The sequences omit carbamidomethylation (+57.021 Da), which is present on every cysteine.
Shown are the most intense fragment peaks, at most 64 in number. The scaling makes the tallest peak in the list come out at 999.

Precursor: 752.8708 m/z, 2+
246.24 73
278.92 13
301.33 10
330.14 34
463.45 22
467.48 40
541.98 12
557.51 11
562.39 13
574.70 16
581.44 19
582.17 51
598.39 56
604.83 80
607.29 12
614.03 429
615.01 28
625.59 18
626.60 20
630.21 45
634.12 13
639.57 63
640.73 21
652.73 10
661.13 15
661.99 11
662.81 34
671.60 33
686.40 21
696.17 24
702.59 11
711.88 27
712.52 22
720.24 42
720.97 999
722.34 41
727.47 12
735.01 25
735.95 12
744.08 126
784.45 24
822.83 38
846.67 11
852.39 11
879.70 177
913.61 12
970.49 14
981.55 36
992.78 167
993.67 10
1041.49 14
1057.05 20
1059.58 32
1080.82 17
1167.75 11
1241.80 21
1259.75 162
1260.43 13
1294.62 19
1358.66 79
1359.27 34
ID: YDSM[Oxidation]LGTFKAEVK
Assignment confidence: almost certain, 99%
Modified residues: oxidation on M4
Molecular formula: C67H105N15O22S
Monoisotopic mass: 1503.7279 Da
Precursor mass error: -0.6 ppm
Matched intensity: 42%
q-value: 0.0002
Observed mass: 1503.727 Da
Ions assigned:
246.24 73 y2
278.92 13 unassigned
301.33 10 unassigned
330.14 34 unassigned
463.45 22 unassigned
467.48 40 unassigned
541.98 12 unassigned
557.51 11 unassigned
562.39 13 unassigned
574.70 16 unassigned
581.44 19 unassigned
582.17 51 unassigned
598.39 56 a5
604.83 80 y11-H2O²⁺
607.29 12 unassigned
614.03 429 y11²⁺
615.01 28 unassigned
625.59 18 unassigned
626.60 20 b5
630.21 45 unassigned
634.12 13 unassigned
639.57 63 unassigned
640.73 21 unassigned
652.73 10 unassigned
661.13 15 unassigned
661.99 11 unassigned
662.81 34 unassigned
671.60 33 unassigned
686.40 21 unassigned
696.17 24 unassigned
702.59 11 unassigned
711.88 27 unassigned
712.52 22 unassigned
720.24 42 unassigned
720.97 999 unassigned
722.34 41 unassigned
727.47 12 unassigned
735.01 25 unassigned
735.95 12 unassigned
744.08 126 p-H2O²⁺
784.45 24 b7
822.83 38 unassigned
846.67 11 unassigned
852.39 11 unassigned
879.70 177 y8
913.61 12 unassigned
970.49 14 unassigned
981.55 36 unassigned
992.78 167 y9
993.67 10 y9+i
1041.49 14 unassigned
1057.05 20 unassigned
1059.58 32 b9
1080.82 17 unassigned
1167.75 11 unassigned
1241.80 21 b11-H2O
1259.75 162 b11
1260.43 13 unassigned
1294.62 19 unassigned
1358.66 79 b12
1359.27 34 unassigned

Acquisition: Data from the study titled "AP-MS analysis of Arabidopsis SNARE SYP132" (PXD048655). This sample is of Arabidopsis thaliana origin. The sample: material: plasma membrane fraction, GFP-trap co-immunoprecipitate. Digestion: trypsin. Instrument: LTQ Orbitrap Elite (fragmentation by CID). Expect fragment mass errors of up to 0.5 m/z.